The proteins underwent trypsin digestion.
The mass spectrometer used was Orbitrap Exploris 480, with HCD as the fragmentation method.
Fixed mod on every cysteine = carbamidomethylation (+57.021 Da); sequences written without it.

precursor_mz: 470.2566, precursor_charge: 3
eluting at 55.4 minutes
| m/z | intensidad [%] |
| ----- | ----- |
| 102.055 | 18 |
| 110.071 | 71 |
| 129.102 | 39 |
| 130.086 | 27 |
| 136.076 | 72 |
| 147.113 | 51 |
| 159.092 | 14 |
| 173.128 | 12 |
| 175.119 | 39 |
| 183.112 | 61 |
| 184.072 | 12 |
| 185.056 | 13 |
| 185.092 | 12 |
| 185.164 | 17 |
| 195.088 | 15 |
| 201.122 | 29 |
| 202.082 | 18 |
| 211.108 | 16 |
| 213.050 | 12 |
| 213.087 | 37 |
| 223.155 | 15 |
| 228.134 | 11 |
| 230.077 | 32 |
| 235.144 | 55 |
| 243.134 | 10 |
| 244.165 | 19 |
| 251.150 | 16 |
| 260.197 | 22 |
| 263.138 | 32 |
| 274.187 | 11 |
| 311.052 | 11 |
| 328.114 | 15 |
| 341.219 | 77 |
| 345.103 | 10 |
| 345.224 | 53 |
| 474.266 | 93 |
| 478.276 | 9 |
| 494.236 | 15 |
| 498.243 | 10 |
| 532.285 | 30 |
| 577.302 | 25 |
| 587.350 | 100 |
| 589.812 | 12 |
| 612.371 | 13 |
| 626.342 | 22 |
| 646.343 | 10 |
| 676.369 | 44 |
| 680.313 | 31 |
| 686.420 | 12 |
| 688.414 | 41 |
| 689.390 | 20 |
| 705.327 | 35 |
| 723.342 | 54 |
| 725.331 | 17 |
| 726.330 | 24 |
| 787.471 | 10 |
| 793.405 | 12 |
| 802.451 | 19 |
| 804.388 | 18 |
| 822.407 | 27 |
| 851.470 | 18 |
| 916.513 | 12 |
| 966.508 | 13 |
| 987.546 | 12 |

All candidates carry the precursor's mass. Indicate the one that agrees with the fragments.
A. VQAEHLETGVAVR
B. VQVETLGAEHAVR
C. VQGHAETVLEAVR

Choose C, VQGHAETVLEAVR. b and y ions matched to peaks: 4 for A, 4 for B and 12 for C.

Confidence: confident
Labelled peaks: 175.119 -> y1; 274.187 -> y2; 345.224 -> y3; 474.266 -> y4; 587.350 -> y5; 686.420 -> y6; 787.471 -> y7; 916.513 -> y8; 987.546 -> y9; 228.134 -> b2; 723.342 -> b7; 822.407 -> b8; 646.343 -> y12-H2O(2+); 211.108 -> b2-NH3; 705.327 -> b7-H2O; 102.055 -> Imm-E; 110.071 -> Imm-H
Probable co-eluting peptide: NDDPDYPLHPPK (3+), giving 147.113 -> y1; 230.077 -> b2; 244.165 -> y2; 341.219 -> y3; 345.103 -> b3; 478.276 -> y4; 688.414 -> y6; 966.508 -> y8